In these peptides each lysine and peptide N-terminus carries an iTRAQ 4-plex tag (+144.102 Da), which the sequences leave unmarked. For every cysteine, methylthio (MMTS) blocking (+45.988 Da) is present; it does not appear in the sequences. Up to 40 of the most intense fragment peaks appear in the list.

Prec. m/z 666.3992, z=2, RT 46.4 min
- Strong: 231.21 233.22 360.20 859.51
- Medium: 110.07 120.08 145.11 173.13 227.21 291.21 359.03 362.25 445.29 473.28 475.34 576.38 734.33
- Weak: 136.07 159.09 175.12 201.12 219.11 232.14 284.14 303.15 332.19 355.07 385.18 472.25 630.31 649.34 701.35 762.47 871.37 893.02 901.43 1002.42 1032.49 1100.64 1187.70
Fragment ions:
mz,ion
145.11,whole tag
159.09,imm W
232.14,b1
291.21,y1
360.20,b3
362.25,y2
385.18,int(PWT)
445.29,a4
473.28,b4
475.34,y3
576.38,y4
762.47,y5
859.51,y6
ID: SAGLPWTLAK (very high)
Modified residues: only the fixed ones
Formula: C57[13C]6H102N14[15N]2O15
Error: -1.1 ppm
Cleavages seen: 8 of 9

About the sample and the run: Species listed for the study: Triticum aestivum and Triticum turgidum subsp. durum. The digest was prepared with trypsin. Tandem mass spectra were obtained on Q Exactive HF.